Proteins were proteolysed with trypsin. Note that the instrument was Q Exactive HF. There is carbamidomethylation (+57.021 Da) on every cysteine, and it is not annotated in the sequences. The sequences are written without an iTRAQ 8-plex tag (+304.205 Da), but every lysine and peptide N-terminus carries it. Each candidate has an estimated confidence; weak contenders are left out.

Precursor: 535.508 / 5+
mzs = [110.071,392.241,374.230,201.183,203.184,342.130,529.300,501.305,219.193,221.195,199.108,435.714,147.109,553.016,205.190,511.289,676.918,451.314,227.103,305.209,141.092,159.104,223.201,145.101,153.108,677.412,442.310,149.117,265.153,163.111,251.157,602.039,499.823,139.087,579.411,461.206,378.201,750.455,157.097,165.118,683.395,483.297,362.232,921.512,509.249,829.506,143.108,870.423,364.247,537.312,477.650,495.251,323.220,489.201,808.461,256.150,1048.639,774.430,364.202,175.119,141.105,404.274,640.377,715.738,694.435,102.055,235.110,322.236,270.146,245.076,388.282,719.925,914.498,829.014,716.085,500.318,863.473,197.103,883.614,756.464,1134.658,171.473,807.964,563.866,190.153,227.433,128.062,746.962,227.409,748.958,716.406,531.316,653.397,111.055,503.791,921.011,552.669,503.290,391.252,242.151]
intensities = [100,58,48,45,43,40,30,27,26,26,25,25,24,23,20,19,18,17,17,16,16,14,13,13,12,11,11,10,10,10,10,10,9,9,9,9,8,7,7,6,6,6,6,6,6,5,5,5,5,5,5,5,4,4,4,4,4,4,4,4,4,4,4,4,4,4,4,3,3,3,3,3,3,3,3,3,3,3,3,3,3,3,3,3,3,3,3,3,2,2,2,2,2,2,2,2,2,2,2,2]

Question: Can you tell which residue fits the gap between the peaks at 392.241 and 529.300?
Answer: Here the gap is 137.059, a match for histidine (H) with its residue mass of 137.059.

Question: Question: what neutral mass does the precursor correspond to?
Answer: Take the m/z, subtract 1.00728, multiply what remains by 5, and you get 2672.504 Da.

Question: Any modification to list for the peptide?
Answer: No, there is none to report.

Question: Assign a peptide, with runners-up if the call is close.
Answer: SHPEDFPEKDKK - near certain, 99%

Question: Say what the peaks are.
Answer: {"102.06": "imm E", "110.07": "imm H", "256.15": "b2-H2O^2", "265.15": "b2^2", "305.21": "intact tag", "342.13": "internal PED", "364.25": "a1", "378.20": "b4^2", "392.24": "b1", "435.71": "b5^2", "442.31": "y2^2", "451.31": "y1", "477.65": "y4^3", "499.82": "y3^2", "501.31": "a2", "509.25": "b6^2", "511.29": "b2-H2O", "529.30": "b2", "553.02": "y6^3", "602.04": "y7^3", "640.38": "y8^3", "683.40": "y9^3", "715.74": "y10^3", "829.01": "y6^2", "870.42": "b5", "883.61": "y2"}

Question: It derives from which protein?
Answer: NADH dehydrogenase [ubiquinone] 1 subunit C2 (NDUFC2, A0A452G0F9), residues 96 to 107.

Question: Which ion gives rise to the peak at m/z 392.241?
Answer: m/z 392.241 represents b1, namely the first residue (S), charge 1+.